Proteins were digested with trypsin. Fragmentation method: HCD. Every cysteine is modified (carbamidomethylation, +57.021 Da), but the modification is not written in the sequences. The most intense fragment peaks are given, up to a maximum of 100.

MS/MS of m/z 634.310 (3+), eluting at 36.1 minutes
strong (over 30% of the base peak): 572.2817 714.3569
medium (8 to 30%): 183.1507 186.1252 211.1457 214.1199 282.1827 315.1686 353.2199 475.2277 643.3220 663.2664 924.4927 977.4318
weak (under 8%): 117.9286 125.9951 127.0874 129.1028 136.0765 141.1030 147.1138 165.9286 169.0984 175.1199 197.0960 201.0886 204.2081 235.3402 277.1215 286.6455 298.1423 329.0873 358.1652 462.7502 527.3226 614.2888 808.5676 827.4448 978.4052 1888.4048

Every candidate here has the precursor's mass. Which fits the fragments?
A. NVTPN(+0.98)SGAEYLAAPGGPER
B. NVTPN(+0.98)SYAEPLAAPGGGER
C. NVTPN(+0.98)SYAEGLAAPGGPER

NVTPN(+0.98)SYAEPLAAPGGGER, listed as B. Matched ions (b and y): 4 for A, 13 for B and 7 for C.

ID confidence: 99%
Identified fragments: y6 at 572.2817 | y8 at 714.3569 | b2 at 214.1199 | y10 at 924.4927 | y7 at 643.3220 | PL-CO internal at 183.1507 | PN(+0.98)SYAE internal at 663.2664 | b9 at 977.4318 | PL internal at 211.1457 | b3 at 315.1686 | y5 at 475.2277 | a2 at 186.1252 | PLAA internal at 353.2199 | PLA internal at 282.1827 | y6^2 at 286.6455 | y9 at 827.4448 | y1 at 175.1199 | AE internal at 201.0886 | b3-NH3 at 298.1423 | y10^2 at 462.7502 | b6 at 614.2888 | imm(Y) at 136.0765 | AP-CO internal at 141.1030 | AP internal at 169.0984 | b2-NH3 at 197.0960